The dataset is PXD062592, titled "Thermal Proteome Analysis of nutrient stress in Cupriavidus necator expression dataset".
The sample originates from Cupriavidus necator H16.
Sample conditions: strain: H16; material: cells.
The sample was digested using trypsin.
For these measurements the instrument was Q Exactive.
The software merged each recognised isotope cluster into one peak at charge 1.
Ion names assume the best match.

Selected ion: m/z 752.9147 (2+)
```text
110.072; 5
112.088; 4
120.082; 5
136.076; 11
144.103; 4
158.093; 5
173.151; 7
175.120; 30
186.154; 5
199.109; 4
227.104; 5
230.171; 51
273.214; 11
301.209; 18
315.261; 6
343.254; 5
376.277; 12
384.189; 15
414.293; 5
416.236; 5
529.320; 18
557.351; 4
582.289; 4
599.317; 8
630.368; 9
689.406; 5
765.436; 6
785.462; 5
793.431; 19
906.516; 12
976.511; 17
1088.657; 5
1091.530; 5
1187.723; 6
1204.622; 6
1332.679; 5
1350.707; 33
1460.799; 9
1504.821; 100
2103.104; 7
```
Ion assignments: y1 +R (175.120) | y5 (599.317) | y8 +TYI (976.511) | y9 +D (1091.530) | y10 +L (1204.622) | b1 +(+229.16)-A (301.209) | b2 +L (414.293) | b3 +D (529.320) | b4 +T (630.368) | b5 +Y (793.431) | b6 +I (906.516) | y1-NH3 (158.093) | y3-NH3 (384.189) | y5-NH3 (582.289) | a1 (273.214) | a5 (765.436) | prec (1504.821) | Imm-R-NH3 (112.088) | Imm-Y (136.076) | tag ion (230.171)
Peptide matches:
- (+229.16)-ALDTYIPTPER: confident, 99%
Formula: C65[13C]4H110N15[15N]O21; Calculated monoisotopic mass: 1503.8136 Da; Precursor error: +0.8 ppm; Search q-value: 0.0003; Protein match: Elongation factor Tu (tuf1, Q0K5Z9); Position in protein: 197-207; Protein's organism: Cupriavidus necator; Peptide ends: one end was not made by the enzyme; Order taken from the database: P7-E10